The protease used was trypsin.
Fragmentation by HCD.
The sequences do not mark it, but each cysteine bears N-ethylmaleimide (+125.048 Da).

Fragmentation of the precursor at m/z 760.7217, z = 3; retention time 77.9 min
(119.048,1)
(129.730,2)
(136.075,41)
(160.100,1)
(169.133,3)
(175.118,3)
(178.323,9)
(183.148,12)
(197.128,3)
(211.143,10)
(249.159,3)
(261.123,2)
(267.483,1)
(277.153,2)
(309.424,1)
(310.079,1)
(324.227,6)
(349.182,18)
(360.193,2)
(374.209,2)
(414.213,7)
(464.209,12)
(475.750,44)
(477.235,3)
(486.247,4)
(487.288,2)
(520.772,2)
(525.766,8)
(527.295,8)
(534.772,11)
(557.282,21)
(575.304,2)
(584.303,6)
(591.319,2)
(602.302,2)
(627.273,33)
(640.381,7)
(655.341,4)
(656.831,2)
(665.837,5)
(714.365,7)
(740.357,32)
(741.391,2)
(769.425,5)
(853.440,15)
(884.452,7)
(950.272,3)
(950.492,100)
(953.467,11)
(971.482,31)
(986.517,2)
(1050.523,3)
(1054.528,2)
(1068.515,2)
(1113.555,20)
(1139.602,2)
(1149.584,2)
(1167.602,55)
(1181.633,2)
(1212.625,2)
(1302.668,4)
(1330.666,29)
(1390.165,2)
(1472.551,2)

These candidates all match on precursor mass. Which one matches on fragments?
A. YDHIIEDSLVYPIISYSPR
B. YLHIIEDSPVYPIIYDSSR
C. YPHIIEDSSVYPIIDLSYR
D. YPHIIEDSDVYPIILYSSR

Answer: B (YLHIIEDSPVYPIIYDSSR). Matches (b and y ions) = 1 for A, 26 for B, 3 for C and 3 for D.

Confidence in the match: confident
Labelled peaks:
immonium Y: 136.08
internal PV-CO: 169.13
y1: 175.12
internal PI-CO: 183.15
internal PV: 197.13
internal PI: 211.14
a2: 249.16
internal YP: 261.12
b2: 277.15
internal PII: 324.23
y3: 349.18
internal PVY: 360.19
internal YPI: 374.21
b3: 414.21
y4: 464.21
y8²⁺: 475.75
b8-H2O²⁺: 477.24
b8²⁺: 486.25
internal YPII: 487.29
b9-H2O²⁺: 525.77
b4: 527.30
b9²⁺: 534.77
y9²⁺: 557.28
b10-H2O²⁺: 575.30
b10²⁺: 584.30
y5: 627.27
b5: 640.38
y11²⁺: 655.34
b11-H2O²⁺: 656.83
b11²⁺: 665.84
b12²⁺: 714.37
y6: 740.36
b6: 769.43
y7: 853.44
b7: 884.45
y8: 950.49
b8-H2O: 953.47
b8: 971.48
b9-H2O: 1050.52
y9: 1113.56
a10: 1139.60
b10-H2O: 1149.58
b10: 1167.60
y10: 1212.63
a11: 1302.67
b11: 1330.67